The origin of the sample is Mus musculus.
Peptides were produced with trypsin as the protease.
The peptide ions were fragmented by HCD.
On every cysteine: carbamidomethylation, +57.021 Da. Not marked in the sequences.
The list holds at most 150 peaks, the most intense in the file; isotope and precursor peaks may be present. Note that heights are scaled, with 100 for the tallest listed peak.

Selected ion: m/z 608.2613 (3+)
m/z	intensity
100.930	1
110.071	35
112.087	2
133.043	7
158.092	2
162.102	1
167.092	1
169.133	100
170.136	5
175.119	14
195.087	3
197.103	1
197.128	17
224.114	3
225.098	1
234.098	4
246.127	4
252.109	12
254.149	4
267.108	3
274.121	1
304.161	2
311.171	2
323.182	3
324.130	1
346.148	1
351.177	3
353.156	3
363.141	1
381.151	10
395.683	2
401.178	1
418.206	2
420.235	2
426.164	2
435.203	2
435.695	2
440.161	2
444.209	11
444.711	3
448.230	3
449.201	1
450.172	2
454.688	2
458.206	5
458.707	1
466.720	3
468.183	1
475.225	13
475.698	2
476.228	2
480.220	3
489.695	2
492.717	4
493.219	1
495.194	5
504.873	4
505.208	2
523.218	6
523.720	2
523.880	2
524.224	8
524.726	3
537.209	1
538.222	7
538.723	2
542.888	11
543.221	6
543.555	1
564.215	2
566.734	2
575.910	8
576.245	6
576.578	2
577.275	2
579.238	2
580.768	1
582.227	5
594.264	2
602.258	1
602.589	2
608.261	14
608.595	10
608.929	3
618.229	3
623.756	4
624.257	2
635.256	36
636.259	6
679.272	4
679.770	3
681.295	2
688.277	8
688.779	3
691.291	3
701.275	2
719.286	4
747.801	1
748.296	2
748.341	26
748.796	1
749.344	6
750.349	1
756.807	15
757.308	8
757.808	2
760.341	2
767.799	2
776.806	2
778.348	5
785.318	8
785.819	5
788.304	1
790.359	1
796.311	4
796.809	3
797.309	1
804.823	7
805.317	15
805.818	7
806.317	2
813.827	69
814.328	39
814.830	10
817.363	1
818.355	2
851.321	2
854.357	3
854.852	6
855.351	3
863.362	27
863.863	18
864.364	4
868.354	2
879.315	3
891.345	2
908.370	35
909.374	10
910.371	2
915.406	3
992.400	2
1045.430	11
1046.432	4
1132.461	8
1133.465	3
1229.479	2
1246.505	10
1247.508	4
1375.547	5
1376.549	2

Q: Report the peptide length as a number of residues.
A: Length: 16 residues.

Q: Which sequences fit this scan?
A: PVGGHENSHCICGNER
Confidence: 0.99

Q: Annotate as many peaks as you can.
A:
- 110.071: H immonium
- 112.087: R-NH3 immonium
- 133.043: C(cam) immonium
- 158.092: y1-NH3
- 167.092: int(GH-CO)
- 169.133: a2
- 170.136: a2 isotope
- 175.119: y1
- 195.087: int(GH)
- 197.103: int(SH-CO)
- 197.128: b2
- 225.098: int(SH)
- 246.127: int(CI-CO)
- 252.109: int(GGH)
- 254.149: b3
- 267.108: int(HE)
- 274.121: int(CI)
- 304.161: y2
- 311.171: b4
- 324.130: int(GHE)
- 351.177: int(VGGH)
- 363.141: int(HEN-H2O)
- 381.151: int(HEN)
- 401.178: y3-NH3
- 418.206: y3
- 420.235: a5
- 448.230: b5
- 449.201: b9-H2O^2
- 454.688: y7^2
- 458.206: b9^2
- 458.707: b9^2 isotope
- 468.183: int(HENS)
- 475.225: y4
- 476.228: y4 isotope
- 523.218: y8^2
- 523.720: y8^2 isotope
- 523.880: y13^3
- 538.222: b10^2
- 538.723: b10^2 isotope
- 542.888: y14^3
- 543.221: y14^3 isotope
- 543.555: y14^3 2nd isotope
- 566.734: y9^2
- 575.910: y15^3
- 576.245: y15^3 isotope
- 576.578: y15^3 2nd isotope
- 577.275: b6
- 602.258: prec-H2O^3
- 602.589: prec-NH3^3
- 608.261: prec^3
- 608.595: prec^3 isotope
- 608.929: prec^3 2nd isotope
- 618.229: y5-NH3
- 623.756: y10^2
- 624.257: y10^2 isotope
- 635.256: y5
- 636.259: y5 isotope
- 679.272: y11-H2O^2
- 679.770: y11-H2O^2 isotope
- 688.277: y11^2
- 688.779: y11^2 isotope
- 747.801: y12-H2O^2
- 748.296: y12-NH3^2
- 748.341: y6
- 748.796: y12-NH3^2 isotope
- 749.344: y6 isotope
- 750.349: a8
- 756.807: y12^2
- 757.308: y12^2 isotope
- 757.808: y12^2 2nd isotope
- 760.341: b8-H2O
- 776.806: y13-NH3^2
- 778.348: b8
- 785.318: y13^2
- 785.819: y13^2 isotope
- 804.823: y14-H2O^2
- 805.317: y14-NH3^2
- 805.818: y14-NH3^2 isotope
- 806.317: y14-NH3^2 2nd isotope
- 813.827: y14^2
- 814.328: y14^2 isotope
- 814.830: y14^2 2nd isotope
- 854.357: y15-H2O^2
- 854.852: y15-NH3^2
- 855.351: y15-NH3^2 isotope
- 863.362: y15^2
- 863.863: y15^2 isotope
- 864.364: y15^2 2nd isotope
- 891.345: y7-NH3
- 908.370: y7
- 909.374: y7 isotope
- 910.371: y7 2nd isotope
- 915.406: b9
- 1045.430: y8
- 1046.432: y8 isotope
- 1132.461: y9
- 1133.465: y9 isotope
- 1229.479: y10-NH3
- 1246.505: y10
- 1247.508: y10 isotope
- 1375.547: y11
- 1376.549: y11 isotope